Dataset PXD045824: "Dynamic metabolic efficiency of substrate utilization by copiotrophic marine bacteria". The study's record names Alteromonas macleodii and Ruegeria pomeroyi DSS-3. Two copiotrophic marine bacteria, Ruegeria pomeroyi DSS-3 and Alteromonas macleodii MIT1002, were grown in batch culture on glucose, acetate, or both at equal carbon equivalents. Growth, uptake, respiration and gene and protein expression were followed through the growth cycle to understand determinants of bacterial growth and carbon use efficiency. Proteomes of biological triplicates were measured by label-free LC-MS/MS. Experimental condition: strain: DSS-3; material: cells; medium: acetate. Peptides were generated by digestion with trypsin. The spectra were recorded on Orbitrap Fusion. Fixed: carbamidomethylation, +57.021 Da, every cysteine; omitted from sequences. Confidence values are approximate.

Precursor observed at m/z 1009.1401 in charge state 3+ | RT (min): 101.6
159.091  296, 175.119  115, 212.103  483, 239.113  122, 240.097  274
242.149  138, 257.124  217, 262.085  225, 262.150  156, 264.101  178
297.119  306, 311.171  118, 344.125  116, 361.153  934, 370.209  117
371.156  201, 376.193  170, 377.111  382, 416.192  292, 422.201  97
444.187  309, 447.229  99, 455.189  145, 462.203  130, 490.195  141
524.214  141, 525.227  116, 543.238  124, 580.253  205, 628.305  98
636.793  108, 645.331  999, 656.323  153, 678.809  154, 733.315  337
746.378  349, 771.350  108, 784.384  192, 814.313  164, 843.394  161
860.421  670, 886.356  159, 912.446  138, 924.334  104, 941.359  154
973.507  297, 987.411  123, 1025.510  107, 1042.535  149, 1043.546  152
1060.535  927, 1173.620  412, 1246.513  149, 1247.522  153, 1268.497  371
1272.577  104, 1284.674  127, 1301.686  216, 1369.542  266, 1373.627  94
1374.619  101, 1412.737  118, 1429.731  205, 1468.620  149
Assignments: 175.119: y1+ +R, 262.150: y2+ +S, 376.193: y3+ +N, 447.229: y4+ +A, 645.331: y6+ +PT, 746.378: y7+ +T, 860.421: y8+ +N, 973.507: y9+ +L, 1060.535: y10+ +S, 1173.620: y11+ +L, 1301.686: y12+ +Q, 1429.731: y13+ +Q, 462.203: b4+, 941.359: b8+, 628.305: y6-NH3+, 843.394: y8-NH3+, 422.201: y8-NH3++, 1042.535: y10-H2O+, 240.097: b2-H2O+, 297.119: b3-H2O+, 444.187: b4-H2O+, 924.334: b8-NH3+, 212.103: int NP, 242.149: int IQ, 257.124: int QQ, 370.209: int IQQ, 371.156: int PGTD, 543.238: int PGTDTA, 1043.546: y10-H2O+ 13C
Proposed peptides:
#1 EQGFYDSNPGTDTAIQQLSLNTPTANSR: 99%
Mods: none | Calculated mass: 3024.4061 Da | Precursor mass error: -2.5 ppm | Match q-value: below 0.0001 | From protein: sn-glycerol-3-phosphate-binding periplasmic protein UgpB (ugpB, Q5LX31) | Protein's organism: Ruegeria pomeroyi | Measured neutral mass: 3024.398 Da | Order taken from the database: E1-F4, Y5-N8, P9-I15, P23-T24